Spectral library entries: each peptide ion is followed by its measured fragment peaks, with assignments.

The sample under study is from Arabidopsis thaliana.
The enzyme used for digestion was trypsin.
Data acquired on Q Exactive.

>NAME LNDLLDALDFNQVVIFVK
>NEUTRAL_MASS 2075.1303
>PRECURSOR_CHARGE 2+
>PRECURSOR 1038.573
#peak_mz	RelativeIntensity	Annotation
147.113	0.08	y1
148.920	0.04
167.145	0.04
169.133	0.04
175.119	0.07
183.113	0.06
187.144	0.04
195.026	0.04
201.123	0.13	int. DL-CO
211.108	0.06	b2-NH3
218.495	0.04
221.587	0.05
228.134	0.14	b2
229.118	0.19	int. DL
230.078	0.09	int. ND
243.108	0.06	int. NQ
246.181	0.13	y2
255.083	0.05
258.109	0.05
272.554	0.07
294.705	0.05
326.136	0.10	b3-NH3
342.201	0.16	int. DLL
343.161	1.00	b3
369.175	0.09
393.251	0.40	y3
411.225	0.14
428.251	0.20	a4
439.218	0.14	b4-NH3
456.244	0.46	b4
506.331	0.33	y4
518.690	0.06
541.332	0.09	a5
569.330	0.09	b5
571.273	0.07
598.284	0.07
605.401	0.25	y5
625.284	0.10
642.311	0.09
684.367	0.07	b6
738.369	0.14	b7-NH3
755.384	0.16	b7
813.878	0.08
838.428	0.09
895.418	0.10
946.575	0.18	y8
961.491	0.10
966.471	0.14	b9-NH3
982.883	0.09
1015.279	0.12
1093.637	0.33	y9
1118.579	0.13
1159.898	0.12
1208.658	0.71	y10
1280.663	0.09
1321.748	0.61	y11
1392.779	0.46	y12
1406.674	0.10
1620.889	0.50	y14
Chance of being right: 0.99

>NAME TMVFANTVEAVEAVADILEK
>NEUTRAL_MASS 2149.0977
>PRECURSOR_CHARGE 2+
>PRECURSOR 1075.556
#peak_mz	RelativeIntensity	Annotation
147.113	0.06	y1
157.097	0.08
187.373	0.07
198.288	0.06
205.101	0.30	a2
228.135	0.07
233.096	0.41	b2
282.179	0.07
292.357	0.08
332.163	0.46	b3
333.156	0.03	int. FAN
389.243	0.13	y3
433.184	0.10
451.237	0.09	a4
467.622	0.08
479.232	0.12	b4
500.223	0.09
502.320	0.17	y4
515.260	0.12
532.265	0.16	b5-H2O
550.268	0.12	b5
589.319	0.11
617.348	0.18	y5
688.393	0.41	y6
748.331	0.14	b7-NH3
846.412	0.12	b8-H2O
858.493	0.25	y8
901.464	0.14	y17-NH3^2+
915.665	0.12
937.450	0.13
966.461	0.11
987.537	0.40	y9
1047.496	0.14	b10-NH3
1086.605	0.30	y10
1157.640	0.48	y11
1191.062	0.13
1244.553	0.14
1286.682	1.00	y12
1486.803	0.25	y14
1671.887	0.27	y16
Chance of being right: 0.99